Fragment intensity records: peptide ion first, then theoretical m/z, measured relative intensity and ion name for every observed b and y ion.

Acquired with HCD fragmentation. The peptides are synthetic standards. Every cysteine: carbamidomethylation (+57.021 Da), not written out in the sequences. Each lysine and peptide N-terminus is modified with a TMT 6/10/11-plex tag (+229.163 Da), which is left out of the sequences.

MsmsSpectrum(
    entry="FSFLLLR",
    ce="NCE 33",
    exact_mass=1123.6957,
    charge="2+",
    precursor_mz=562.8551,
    mzs=np.array([175.119,837.507,724.423,611.339,748.472,950.591,377.239]),
    intensities=np.array([100,88,75,38,25,25,12]),
    assignment=["y1","b5","b4","b3","y6","b6","b1"]
)

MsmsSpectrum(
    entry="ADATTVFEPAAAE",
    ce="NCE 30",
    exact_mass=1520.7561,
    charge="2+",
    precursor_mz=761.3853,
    mzs=np.array([1064.546,788.435,458.225,935.504,689.367,148.060,219.098,290.135,588.319,1232.636,416.234,487.271,587.267,301.207,361.172]),
    intensities=np.array([100,66,52,35,23,12,11,9,6,5,4,4,3,2,1]),
    assignment=["b8","b6","y5","b7","b5","y1","y2","y3","b4","b10","b2","b3","y6","b1","y4"]
)

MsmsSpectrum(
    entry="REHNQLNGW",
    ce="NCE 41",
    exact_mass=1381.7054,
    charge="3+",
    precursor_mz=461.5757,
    mzs=np.array([447.741,383.712,205.097,326.690,561.304,766.416,262.119,515.314,386.271,504.283,652.373,258.161,589.815,894.474,193.639]),
    intensities=np.array([100,94,35,29,26,25,17,15,14,13,11,8,6,6,5]),
    assignment=["b5(2+)","b4(2+)","y1","b3(2+)","b7(2+)","b4","y2","b2","b1","b6(2+)","b3","b2(2+)","b8(2+)","b5","b1(2+)"]
)